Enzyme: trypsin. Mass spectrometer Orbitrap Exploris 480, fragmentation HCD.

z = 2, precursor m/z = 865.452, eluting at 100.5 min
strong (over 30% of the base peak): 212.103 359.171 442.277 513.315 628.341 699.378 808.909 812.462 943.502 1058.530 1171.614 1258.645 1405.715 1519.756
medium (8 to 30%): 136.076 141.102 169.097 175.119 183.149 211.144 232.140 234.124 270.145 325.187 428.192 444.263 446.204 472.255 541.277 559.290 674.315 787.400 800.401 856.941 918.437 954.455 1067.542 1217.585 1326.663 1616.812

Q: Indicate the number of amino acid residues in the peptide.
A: Its length is 16 residues.

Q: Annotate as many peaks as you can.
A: 141.102 AP-CO internal, 169.097 AP internal, 175.119 y(1)+, 183.149 a(2)+, 211.144 b(2)+, 212.103 PN internal, 232.140 y(2)+, 325.187 b(3)+, 359.171 PNF internal, 442.277 y(4)+, 444.263 a(4)+, 446.204 PNFS internal, 472.255 b(4)+, 513.315 y(5)+, 541.277 b(5)-H2O+, 559.290 b(5)+, 628.341 y(6)+, 674.315 PNFSLD internal, 699.378 y(7)+, 787.400 b(7)+, 800.401 y(15)-NH3++, 808.909 y(15)++, 812.462 y(8)+, 856.941 p-NH3++, 918.437 b(8)+, 943.502 y(9)+, 1058.530 y(10)+, 1171.614 y(11)+, 1217.585 b(11)+, 1258.645 y(12)+, 1405.715 y(13)+, 1519.756 y(14)+, 1616.812 y(15)+

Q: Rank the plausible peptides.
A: IPNFSLDMLADAPLGR (secure)